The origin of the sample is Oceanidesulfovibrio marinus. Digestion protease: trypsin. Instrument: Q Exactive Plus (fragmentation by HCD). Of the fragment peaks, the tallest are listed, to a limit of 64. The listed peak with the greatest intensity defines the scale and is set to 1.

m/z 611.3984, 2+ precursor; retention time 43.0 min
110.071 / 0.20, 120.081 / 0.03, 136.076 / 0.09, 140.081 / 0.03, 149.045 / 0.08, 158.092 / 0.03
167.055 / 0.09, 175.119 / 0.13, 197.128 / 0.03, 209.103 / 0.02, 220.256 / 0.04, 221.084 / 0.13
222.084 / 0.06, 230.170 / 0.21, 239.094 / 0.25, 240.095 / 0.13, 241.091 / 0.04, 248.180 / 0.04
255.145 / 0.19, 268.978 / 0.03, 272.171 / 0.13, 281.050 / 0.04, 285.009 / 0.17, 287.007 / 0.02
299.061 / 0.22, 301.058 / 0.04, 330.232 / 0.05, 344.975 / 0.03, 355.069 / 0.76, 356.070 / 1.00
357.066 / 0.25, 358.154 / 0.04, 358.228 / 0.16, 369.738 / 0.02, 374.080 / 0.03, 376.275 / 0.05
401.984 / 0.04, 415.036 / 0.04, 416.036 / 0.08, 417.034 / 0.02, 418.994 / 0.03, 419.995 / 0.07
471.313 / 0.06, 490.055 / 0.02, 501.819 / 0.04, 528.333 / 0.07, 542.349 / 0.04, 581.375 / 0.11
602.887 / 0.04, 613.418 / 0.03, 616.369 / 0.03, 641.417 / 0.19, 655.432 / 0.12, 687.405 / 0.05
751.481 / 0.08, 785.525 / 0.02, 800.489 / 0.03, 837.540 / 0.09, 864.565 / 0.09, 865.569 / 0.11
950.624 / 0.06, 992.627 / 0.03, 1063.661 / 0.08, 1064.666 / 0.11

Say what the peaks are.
[(175.12, "y1 +R"), (272.17, "y2 +P"), (581.38, "y5 +PVI"), (751.48, "y7 +GI"), (864.57, "y8 +L"), (358.23, "b1 +[TMT6plex]-Q"), (471.31, "b2 +L"), (528.33, "b3 +G"), (641.42, "b4 +I"), (837.54, "b6 +PV"), (950.62, "b7 +I"), (158.09, "y1-NH3"), (255.15, "y2-NH3"), (330.23, "a1"), (613.42, "a4"), (602.89, "precursor-NH3^2+"), (230.17, "intact tag")]

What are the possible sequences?
[TMT6plex]-QLGIPVIPR
Conf.: secure, 99%